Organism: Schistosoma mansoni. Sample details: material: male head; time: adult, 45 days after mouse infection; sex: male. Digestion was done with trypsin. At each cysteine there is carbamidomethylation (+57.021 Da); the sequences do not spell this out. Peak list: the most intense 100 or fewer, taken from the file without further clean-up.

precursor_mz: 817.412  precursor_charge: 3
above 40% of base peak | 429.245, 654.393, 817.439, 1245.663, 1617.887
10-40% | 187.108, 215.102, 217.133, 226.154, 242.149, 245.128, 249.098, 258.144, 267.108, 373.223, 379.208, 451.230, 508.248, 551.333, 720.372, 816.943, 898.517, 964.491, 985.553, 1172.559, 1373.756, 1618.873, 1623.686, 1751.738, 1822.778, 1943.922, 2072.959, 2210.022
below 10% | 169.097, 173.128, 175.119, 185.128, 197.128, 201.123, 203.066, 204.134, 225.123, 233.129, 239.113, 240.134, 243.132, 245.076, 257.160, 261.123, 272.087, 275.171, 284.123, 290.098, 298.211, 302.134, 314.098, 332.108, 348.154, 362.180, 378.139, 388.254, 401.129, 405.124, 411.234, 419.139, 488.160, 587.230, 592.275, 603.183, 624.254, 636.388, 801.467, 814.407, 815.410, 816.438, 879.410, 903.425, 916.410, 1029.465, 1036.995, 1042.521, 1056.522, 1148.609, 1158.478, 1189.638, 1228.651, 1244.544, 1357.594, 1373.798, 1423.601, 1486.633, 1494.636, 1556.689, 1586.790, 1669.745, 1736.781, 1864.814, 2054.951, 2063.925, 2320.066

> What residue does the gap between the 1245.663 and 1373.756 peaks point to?
The gap amounts to 128.093; the matching residue is lysine (K) at residue mass 128.095.

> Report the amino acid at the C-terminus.
K = lysine.

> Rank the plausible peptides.
VDSSDESIPFKPYSPFPKPQGK (99%)

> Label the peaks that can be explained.
187.108 (a2) | 204.134 (y2) | 215.102 (b2) | 272.087 (int DSS-H2O) | 284.123 (b3-H2O) | 290.098 (int DSS) | 302.134 (b3) | 314.098 (int SDE-H2O) | 332.108 (int SDE) | 348.154 (int PYS) | 373.223 (int PFK) | 405.124 (int DSSD) | 411.234 (y4-H2O) | 419.139 (int SSDE) | 429.245 (y4) | 592.275 (int PYSPF) | 654.393 (y6) | 720.372 (int PFKPYS) | 801.467 (y7) | 898.517 (y8) | 985.553 (y9) | 1148.609 (y10) | 1245.663 (y11) | 1373.756 (y12) | 1617.887 (y14)

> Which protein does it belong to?
Putative nadh-plastoquinone oxidoreductase (G4V5Q1), residues 32 to 53.